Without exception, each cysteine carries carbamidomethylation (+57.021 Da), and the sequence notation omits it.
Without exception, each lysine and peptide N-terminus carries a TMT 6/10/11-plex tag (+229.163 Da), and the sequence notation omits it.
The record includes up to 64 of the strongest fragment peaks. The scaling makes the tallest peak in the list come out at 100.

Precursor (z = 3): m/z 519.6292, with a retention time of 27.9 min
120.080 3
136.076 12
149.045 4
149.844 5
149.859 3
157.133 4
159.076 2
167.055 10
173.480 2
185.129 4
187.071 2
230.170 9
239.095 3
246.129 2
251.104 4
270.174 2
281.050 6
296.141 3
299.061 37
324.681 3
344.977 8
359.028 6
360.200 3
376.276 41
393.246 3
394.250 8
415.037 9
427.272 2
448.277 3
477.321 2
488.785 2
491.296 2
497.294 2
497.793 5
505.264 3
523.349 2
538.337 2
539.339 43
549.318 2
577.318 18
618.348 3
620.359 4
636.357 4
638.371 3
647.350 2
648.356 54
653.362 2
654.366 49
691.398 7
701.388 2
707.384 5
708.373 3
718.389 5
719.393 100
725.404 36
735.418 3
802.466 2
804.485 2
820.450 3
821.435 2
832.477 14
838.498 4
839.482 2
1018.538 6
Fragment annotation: 376.276 -> y1 | 539.339 -> y2 | 270.174 -> y2^2+ | 654.366 -> y3 | 725.404 -> y4 | 448.277 -> b2 | 577.318 -> b3 | 648.356 -> b4 | 719.393 -> b5 | 832.477 -> b6 | 1018.538 -> b8 | 636.357 -> y3-H2O | 708.373 -> y4-NH3 | 701.388 -> b5-H2O | 549.318 -> a3 | 620.359 -> a4 | 691.398 -> a5 | 804.485 -> a6 | 157.133 -> int(AL-CO) | 159.076 -> int(AD-CO) | 185.129 -> int(AL) | 187.071 -> int(AD) | 120.080 -> imm F | 136.076 -> imm Y | 230.170 -> intact tag
Proposed peptides:
1. AFEAALADYK | 0.99
Formula: C67[13C]8H115N13[15N]2O20
Explained intensity: 71%
Bond coverage: 8 of 9
Neutral mass: 1555.866 Da
Order not fixed by the main ion series: A1-F2

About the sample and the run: This sample is of Chlamydomonas reinhardtii origin. Sample details: material: extracellular vesicles from culture medium. Digestion was done with trypsin. How were the spectra acquired? On Orbitrap Fusion, using HCD.